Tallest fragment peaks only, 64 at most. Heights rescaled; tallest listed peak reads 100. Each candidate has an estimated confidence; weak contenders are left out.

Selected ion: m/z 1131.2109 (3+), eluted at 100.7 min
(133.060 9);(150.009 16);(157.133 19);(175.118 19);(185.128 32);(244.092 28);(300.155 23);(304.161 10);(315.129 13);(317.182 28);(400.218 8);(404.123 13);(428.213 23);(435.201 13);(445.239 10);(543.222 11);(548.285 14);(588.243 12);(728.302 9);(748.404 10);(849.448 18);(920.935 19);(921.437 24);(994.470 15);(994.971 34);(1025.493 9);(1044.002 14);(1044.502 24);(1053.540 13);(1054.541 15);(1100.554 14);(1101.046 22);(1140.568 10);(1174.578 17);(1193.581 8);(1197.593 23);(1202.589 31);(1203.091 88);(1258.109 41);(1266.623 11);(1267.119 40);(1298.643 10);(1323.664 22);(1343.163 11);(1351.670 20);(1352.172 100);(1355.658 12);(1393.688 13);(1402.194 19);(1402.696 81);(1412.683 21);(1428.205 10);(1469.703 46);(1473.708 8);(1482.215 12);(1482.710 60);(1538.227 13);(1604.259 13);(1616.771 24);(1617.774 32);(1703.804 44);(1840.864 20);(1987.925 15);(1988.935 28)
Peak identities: y1 +R (175.118) | y2 +E (304.161) | y3 +M (435.201) | y4 +L (548.285) | y6 +SL (748.404) | y7 +T (849.448) | y9 +GF (1053.540) | y10 +S (1140.568) | y11 +G (1197.593) | y12 +T (1298.643) | y13 +G (1355.658) | y14 +G (1412.683) | y15 +G (1469.703) | y16 +F (1616.771) | y17 +S (1703.804) | y18 +H (1840.864) | y18^2+ (920.935) | y19 +F (1987.925) | y19^2+ (994.470) | y20^2+ +V (1044.002) | y21^2+ +L (1100.554) | y23^2+ +GF (1202.589) | y24^2+ +Q (1266.623) | y26^2+ +GL (1351.670) | y27^2+ +T (1402.194) | y28^2+ +C(+57.02) (1482.215) | b2 +LA (185.128) | b3 +D (300.155) | b4 +Q (428.213) | b5 +C(+57.02) (588.243) | y23-H2O^2+ (1193.581) | y24-NH3^2+ (1258.109) | y26-NH3^2+ (1343.163) | y27-NH3^2+ (1393.688) | y28-NH3^2+ (1473.708) | b7-H2O (728.302) | a2 (157.133) | a4 (400.218) | internal DQ (244.092) | internal ADQ (315.129) | internal DQC(+57.02) (404.123) | y18^2+ isotope (921.437) | y19^2+ isotope (994.971) | y20^2+ isotope (1044.502) | y9 isotope (1054.541) | y21^2+ isotope (1101.046) | y23^2+ isotope (1203.091) | y24^2+ isotope (1267.119) | y26^2+ isotope (1352.172) | y27^2+ isotope (1402.696) | y28^2+ isotope (1482.710) | y16 isotope (1617.774) | y19 isotope (1988.935)
Call: LADQC(+57.02)TGLQGFLVFHSFGGGTGSGFTSLLMER with an M+1 precursor
Match confidence: 0.55
Other possibilities: LADQC(+57.02)TGLQ(+0.98)GFLVFHSFGGGTGSGFTSLLMER (0.30)
A deamidated peptide is hard to tell from a heavier isotope of the unmodified one.

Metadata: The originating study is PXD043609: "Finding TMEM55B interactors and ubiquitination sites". Source organism: Homo sapiens. Conditions of this sample: strain: U2OS; material: cells; genotype: overexpression of TMEM55B-GFP; extract: GFP immunoprecipitation, gel bands. Digest: trypsin. The instrument was Orbitrap Fusion Lumos, and the fragmentation method was HCD.